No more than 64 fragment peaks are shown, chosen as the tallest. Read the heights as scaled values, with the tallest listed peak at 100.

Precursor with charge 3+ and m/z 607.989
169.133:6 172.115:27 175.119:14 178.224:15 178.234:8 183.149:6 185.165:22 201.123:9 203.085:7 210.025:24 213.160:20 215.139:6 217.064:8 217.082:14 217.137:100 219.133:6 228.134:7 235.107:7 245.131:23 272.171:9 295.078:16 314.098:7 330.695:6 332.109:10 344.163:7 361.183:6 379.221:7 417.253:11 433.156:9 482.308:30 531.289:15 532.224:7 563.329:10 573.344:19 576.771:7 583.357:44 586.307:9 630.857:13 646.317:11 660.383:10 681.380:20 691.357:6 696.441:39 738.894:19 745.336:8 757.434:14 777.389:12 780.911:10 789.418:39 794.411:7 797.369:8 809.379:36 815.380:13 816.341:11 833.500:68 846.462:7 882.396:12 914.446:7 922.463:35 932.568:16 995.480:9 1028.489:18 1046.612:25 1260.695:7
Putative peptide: MLTN[+0.9840]TDVNVHITPLPR, 99%
Chemical formula: C79H132N22O25S
Backbone bonds with an ion: 13 of 15
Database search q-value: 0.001
Peak annotations:
y_1 175.119
y_2 272.171
y_4 482.308
y_5 583.357
y_6 696.441
y_7 833.500
y_7++ 417.253
y_8 932.568
y_9 1046.612
y_10++ 573.344
y_11 1260.695
y_11++ 630.857
y_12++ 681.380
y_13++ 738.894
y_14++ 789.418
b_2 245.131
y_14-NH3++ 780.911
a_2 217.137
LT internal 215.139
TN[+0.9840] internal 217.082
N[+0.9840]TD-H2O internal 314.098
N[+0.9840]TD internal 332.109
TN[+0.9840]TD internal 433.156

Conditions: Sample origin: Magallana hongkongensis. Sample conditions: material: larval shell; time: larva. Enzyme: trypsin. Mass spectrometer: Orbitrap Fusion Lumos. Fragmentation method: HCD.